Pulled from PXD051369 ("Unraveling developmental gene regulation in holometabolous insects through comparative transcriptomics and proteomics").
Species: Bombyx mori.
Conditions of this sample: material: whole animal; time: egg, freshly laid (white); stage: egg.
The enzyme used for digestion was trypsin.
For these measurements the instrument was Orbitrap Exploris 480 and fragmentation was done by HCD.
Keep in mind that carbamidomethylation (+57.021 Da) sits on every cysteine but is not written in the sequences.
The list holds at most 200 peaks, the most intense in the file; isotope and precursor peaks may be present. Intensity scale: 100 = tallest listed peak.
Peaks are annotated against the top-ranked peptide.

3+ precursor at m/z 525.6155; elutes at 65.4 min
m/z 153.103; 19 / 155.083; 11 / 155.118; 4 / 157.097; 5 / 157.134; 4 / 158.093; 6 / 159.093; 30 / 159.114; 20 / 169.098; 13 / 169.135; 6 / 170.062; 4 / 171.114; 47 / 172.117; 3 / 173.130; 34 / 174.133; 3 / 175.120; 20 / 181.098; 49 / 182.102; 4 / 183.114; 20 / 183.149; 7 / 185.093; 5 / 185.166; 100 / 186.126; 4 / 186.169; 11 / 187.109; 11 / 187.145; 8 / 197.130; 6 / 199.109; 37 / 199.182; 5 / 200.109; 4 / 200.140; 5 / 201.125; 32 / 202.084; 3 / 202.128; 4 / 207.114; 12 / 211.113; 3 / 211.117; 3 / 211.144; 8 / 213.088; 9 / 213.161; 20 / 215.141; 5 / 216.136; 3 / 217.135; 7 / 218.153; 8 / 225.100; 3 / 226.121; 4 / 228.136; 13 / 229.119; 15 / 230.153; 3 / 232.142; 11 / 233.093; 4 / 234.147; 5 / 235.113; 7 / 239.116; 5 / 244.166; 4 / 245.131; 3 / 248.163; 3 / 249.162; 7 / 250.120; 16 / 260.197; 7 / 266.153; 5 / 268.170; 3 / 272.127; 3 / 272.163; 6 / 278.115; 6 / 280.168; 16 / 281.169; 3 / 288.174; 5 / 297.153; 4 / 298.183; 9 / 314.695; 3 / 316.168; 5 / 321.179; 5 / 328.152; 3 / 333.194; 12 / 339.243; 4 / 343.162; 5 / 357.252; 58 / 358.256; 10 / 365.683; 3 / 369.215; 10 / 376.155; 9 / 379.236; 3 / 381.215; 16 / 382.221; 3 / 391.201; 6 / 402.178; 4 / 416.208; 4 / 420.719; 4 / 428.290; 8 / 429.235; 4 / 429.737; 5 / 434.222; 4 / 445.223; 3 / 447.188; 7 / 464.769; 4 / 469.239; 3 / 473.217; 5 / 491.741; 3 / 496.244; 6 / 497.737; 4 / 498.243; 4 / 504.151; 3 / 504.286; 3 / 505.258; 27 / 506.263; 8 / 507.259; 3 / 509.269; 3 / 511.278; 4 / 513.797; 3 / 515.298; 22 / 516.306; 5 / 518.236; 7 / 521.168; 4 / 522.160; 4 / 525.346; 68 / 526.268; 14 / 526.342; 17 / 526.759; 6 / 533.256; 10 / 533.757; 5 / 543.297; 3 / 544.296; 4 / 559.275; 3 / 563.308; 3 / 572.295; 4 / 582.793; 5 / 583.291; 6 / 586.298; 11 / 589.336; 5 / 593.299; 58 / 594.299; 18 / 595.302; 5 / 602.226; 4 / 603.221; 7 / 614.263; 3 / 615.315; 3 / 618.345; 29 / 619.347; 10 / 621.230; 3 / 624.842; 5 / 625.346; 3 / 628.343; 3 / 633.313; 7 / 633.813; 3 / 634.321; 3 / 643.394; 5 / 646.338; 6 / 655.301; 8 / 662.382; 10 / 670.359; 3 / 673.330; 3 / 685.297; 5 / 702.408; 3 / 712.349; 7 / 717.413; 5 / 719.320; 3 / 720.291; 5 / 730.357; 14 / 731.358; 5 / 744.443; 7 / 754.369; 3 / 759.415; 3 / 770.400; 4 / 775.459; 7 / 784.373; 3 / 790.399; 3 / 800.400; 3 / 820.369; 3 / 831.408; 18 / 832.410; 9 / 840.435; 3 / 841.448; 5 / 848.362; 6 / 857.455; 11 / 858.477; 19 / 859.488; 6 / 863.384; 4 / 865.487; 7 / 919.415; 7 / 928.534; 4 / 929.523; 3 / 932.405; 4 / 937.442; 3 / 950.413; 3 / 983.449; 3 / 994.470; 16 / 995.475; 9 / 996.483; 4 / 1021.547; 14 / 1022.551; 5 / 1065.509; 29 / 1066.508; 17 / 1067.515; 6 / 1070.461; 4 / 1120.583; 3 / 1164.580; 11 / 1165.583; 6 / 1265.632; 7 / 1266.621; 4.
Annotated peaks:
a2 185.17
a2 13C 186.17
y2-H2O 200.14
y2-NH3 201.13
y2-NH3 13C 202.13
b2 213.16
y2 218.15
TVA internal 272.16
y5²⁺ 297.15
y6²⁺ 365.68
PTVA internal 369.22
PDY internal 376.16
y3 381.22
y3 13C 382.22
YTH internal 402.18
y7²⁺ 416.21
PDYA internal 447.19
AYTH internal 473.22
y4 496.24
y8²⁺ 497.74
y8²⁺ 13C 498.24
y9²⁺ 533.26
y9²⁺ 13C 533.76
y10²⁺ 582.79
y10²⁺ 13C 583.29
y5 593.30
y5 13C 594.30
y5 13C2 595.30
y11²⁺ 633.31
y11²⁺ 13C 633.81
y11²⁺ 13C2 634.32
y12-NH3²⁺ 673.33
y6-H2O 712.35
y6 730.36
y6 13C 731.36
b7 744.44
y7 831.41
y7 13C 832.41
y8 994.47
y8 13C 995.48
y8 13C2 996.48
y9 1065.51
y9 13C 1066.51
y9 13C2 1067.52
y10 1164.58
y10 13C 1165.58
y11 1265.63
Peptide call: VIPTVAYTHPDYAK, probability 0.99
Mods: none
Theoretical neutral mass: 1573.8140 Da
Bonds covered: 11 of 13
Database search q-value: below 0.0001
Protein match: Presequence protease, mitochondrial (A0A8R2R3P3)
Location: 840-853
Probable second peptide in the scan: KREELSNVLAQMR/3 at m/z 525.29, with y1 175.12, y3 434.22, y4 505.26, b4 543.30, y5 618.35, y6 717.41, b7 857.46